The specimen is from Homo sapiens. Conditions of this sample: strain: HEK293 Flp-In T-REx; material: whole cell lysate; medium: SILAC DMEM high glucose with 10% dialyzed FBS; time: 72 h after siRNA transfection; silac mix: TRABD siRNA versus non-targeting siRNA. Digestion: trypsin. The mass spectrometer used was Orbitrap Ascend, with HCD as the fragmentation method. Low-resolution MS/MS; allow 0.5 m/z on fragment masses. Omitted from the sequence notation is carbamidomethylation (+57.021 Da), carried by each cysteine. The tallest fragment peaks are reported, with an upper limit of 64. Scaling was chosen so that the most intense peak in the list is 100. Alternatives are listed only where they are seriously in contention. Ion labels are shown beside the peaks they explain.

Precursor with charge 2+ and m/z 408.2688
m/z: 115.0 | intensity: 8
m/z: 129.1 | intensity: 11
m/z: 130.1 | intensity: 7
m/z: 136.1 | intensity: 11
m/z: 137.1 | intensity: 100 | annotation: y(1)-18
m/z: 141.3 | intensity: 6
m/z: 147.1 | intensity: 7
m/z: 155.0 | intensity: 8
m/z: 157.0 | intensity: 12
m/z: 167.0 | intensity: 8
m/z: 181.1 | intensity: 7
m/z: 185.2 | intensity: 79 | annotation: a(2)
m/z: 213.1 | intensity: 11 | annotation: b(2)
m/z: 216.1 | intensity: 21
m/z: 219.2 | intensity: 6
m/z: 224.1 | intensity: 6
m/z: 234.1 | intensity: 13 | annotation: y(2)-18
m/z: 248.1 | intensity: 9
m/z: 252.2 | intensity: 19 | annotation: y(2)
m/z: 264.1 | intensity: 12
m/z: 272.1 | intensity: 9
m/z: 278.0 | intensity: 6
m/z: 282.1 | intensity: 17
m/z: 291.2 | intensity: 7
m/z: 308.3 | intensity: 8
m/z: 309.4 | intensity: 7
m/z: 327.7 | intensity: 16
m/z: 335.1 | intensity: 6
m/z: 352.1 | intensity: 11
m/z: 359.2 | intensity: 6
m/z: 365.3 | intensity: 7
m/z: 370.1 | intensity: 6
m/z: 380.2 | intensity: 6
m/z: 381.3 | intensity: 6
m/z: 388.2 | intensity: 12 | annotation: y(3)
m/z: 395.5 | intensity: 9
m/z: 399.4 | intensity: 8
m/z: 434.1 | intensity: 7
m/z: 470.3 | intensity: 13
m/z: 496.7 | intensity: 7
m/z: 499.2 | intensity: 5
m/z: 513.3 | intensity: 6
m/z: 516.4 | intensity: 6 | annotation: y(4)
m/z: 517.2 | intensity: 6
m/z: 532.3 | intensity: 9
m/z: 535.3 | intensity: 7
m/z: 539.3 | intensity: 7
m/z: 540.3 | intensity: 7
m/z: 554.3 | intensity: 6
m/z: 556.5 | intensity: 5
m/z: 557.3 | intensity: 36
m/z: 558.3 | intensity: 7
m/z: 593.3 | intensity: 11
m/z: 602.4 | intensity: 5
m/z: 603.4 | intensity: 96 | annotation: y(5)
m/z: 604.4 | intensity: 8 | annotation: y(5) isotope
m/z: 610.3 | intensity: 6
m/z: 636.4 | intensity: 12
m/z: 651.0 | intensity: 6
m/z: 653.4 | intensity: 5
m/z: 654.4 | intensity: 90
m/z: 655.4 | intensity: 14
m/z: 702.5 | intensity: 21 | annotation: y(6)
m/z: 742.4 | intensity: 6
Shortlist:
* LVSQK(+8)PK(+8) (prob. 0.99)
PTMs: a heavy SILAC label on K5 and a heavy SILAC label on K7
Molecular formula: C24[13C]12H66N6[15N]4O10
Bond coverage: 5 of 6
Source protein: Glucosidase 2 subunit beta (PRKCSH, P14314)
Protein's organism: Homo sapiens
Order taken from the database: P6-K7